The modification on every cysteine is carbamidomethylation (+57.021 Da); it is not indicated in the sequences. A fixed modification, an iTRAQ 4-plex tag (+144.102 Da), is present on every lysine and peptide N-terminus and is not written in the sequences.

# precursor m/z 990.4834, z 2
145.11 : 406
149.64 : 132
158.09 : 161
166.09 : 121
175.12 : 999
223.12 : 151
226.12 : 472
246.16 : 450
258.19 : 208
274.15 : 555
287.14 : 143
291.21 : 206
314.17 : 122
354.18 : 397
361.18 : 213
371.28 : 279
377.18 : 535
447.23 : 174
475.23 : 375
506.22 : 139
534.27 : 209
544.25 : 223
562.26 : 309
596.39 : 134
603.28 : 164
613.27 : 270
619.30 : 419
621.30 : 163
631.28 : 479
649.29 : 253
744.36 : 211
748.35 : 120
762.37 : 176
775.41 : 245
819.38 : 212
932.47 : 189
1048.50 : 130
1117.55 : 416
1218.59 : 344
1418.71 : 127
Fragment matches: 175.12 y1 +R, 377.18 y3 +SD, 506.22 y4 +E, 619.30 y5 +L, 748.35 y6 +E, 819.38 y7 +A, 932.47 y8 +L, 1117.55 y10 +GQ, 1218.59 y11 +T, 1418.71 y13 +SL, 274.15 b1 +E, 361.18 b2 +S, 475.23 b3 +N, 562.26 b4 +S, 649.29 b5 +S, 762.37 b6 +L, 1048.50 b9 +TGQ, 158.09 y1-NH3, 544.25 b4-H2O, 631.28 b5-H2O, 744.36 b6-H2O, 246.16 a1, 447.23 a3, 534.27 a4, 621.30 a5, 287.14 int(TGQ), 314.17 int(LAE), 145.11 whole tag
Leading candidate: ESNSSLTGQLAELESDR (confidence 99%)
PTMs: only the fixed ones
Chemical formula: C77[13C]3H134N23[15N]O34
Mass error: -2.2 ppm
Matched intensity: 75%
Bonds covered: 14 of 16
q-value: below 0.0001
Residues whose order the peaks leave open: G8-Q9, S15-D16

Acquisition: This one is from Mus musculus. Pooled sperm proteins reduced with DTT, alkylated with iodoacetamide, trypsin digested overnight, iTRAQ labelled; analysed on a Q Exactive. Proteins were digested with trypsin. Run on Q Exactive.